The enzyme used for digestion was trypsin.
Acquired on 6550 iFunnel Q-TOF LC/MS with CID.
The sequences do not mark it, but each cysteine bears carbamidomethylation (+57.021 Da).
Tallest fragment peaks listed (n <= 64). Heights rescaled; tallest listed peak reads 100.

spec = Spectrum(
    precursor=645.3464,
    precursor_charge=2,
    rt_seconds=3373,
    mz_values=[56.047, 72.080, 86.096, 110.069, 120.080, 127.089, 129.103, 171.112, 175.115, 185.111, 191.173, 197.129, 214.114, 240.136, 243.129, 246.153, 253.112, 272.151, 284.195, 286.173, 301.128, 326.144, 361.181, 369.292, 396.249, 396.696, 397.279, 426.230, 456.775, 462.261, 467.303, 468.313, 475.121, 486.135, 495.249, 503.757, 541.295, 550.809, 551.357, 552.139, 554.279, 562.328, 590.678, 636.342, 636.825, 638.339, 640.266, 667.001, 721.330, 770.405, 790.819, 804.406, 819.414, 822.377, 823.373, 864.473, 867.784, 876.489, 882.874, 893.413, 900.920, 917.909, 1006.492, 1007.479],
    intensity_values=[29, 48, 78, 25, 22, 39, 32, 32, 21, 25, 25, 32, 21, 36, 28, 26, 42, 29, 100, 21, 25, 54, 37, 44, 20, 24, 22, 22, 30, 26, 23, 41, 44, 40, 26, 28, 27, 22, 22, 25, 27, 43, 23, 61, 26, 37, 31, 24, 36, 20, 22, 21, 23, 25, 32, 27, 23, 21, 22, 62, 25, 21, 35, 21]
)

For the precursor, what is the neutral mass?
1288.678 Da = 2 × (m/z − 1.00728).

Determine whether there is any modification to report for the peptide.
The answer is no.

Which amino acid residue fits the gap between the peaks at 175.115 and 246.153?
Delta = 71.038; match: alanine (A) (residue mass 71.037).

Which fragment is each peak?
284.195 -> b3, 86.096 -> imm. L/I, 893.413 -> y9, 636.342 -> parent-H2O²⁺, 468.313 -> b5, 361.181 -> y3, 721.330 -> y7, 1006.492 -> y10, 171.112 -> b2, 503.757 -> y10²⁺, 246.153 -> y2, 636.825 -> parent-NH3²⁺, 495.249 -> y10-NH3²⁺, 822.377 -> y8, 551.357 -> b6-H2O, 397.279 -> b4, 175.115 -> y1, 286.173 -> internal LAT

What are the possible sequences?
LGLLATGMTADAR
Confidence in the match: confident